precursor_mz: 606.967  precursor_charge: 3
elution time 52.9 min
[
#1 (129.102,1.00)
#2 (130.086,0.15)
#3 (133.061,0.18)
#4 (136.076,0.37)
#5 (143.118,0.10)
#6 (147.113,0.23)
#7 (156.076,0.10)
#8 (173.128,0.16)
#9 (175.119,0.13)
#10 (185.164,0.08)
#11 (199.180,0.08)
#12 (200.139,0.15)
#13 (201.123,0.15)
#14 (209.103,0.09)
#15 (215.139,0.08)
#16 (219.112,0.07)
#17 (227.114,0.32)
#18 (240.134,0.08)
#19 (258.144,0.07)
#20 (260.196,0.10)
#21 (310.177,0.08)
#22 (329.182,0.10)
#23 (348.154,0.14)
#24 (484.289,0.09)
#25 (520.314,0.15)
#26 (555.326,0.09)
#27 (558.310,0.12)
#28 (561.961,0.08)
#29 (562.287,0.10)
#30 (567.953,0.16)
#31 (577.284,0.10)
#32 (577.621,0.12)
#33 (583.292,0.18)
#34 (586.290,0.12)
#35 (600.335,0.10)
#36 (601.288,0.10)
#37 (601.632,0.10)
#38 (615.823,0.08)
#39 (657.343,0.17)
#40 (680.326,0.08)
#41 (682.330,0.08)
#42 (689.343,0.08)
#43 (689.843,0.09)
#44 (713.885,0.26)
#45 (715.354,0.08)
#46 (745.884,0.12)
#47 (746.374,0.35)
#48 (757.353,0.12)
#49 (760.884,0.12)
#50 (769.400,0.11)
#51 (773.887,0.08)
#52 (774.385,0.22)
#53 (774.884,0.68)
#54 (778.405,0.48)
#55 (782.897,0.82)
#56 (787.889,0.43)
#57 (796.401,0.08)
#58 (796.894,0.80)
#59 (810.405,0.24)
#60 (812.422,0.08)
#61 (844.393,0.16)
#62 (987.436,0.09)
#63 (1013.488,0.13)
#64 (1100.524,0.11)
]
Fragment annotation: y2+ 227.114 | y8+ 812.422 | b4+ 484.289 | b5+ 555.326 | b6+ 715.354 | b7+ 844.393 | b11++ 682.330 | b13++ 746.374 | b14++ 796.894 | y2-H2O+ 209.103 | b14-H2O++ 787.889 | precursor-NH3+++ 601.288 | imm(Y) 136.076
Candidate: RVVEAC[+57.0215]EYLRSAGTHA
Confidence: 0.99
Explained intensity: 26%
Bond coverage: 8 of 15

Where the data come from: The sample: organism: Homo sapiens; material: dental calculus (archaeological). Proteins were cut into peptides with trypsin. Instrument: Q Exactive Plus; fragmentation: HCD.